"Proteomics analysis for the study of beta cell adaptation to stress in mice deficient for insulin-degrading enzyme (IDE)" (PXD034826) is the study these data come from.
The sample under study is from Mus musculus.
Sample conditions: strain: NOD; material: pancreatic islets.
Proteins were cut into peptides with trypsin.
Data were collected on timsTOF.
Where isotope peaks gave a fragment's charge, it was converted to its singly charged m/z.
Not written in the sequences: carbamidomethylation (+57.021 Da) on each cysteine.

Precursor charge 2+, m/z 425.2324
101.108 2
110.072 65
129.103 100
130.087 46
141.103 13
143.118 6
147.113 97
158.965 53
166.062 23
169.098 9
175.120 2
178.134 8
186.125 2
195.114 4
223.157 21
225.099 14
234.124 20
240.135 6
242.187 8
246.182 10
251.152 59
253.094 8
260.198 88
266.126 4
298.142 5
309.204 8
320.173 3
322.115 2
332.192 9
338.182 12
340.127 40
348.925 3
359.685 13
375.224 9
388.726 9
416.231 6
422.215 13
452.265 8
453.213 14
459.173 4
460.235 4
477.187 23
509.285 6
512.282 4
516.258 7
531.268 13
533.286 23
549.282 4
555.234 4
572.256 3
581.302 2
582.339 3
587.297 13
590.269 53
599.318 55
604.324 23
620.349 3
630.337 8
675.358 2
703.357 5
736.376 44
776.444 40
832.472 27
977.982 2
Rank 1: LHSHDIK - firm, 99%
Bonds covered: 6 of 6; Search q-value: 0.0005; Source protein: Stromal cell-derived factor 2-like protein 1 (Sdf2l1, Q9ESP1); Protein positions: 53-59; Protein's organism: Mus musculus; Measured neutral mass: 848.450 Da
What each peak is: 101.108 is imm K | 110.072 is imm H | 129.103 is y1-H2O | 130.087 is y1-NH3 | 147.113 is y1 | 223.157 is a2 | 225.099 is internal HS | 242.187 is y2-H2O | 251.152 is b2 | 253.094 is internal HD | 260.198 is y2 | 320.173 is b3-H2O | 322.115 is internal SHD-H2O | 338.182 is b3 | 340.127 is internal SHD | 359.685 is y6-H2O++ | 375.224 is y3 | 416.231 is prec-H2O++ | 453.213 is internal SHDI | 477.187 is internal HSHD | 512.282 is y4 | 572.256 is b5-H2O | 581.302 is y5-H2O | 590.269 is b5 | 599.318 is y5 | 675.358 is a6 | 703.357 is b6 | 736.376 is y6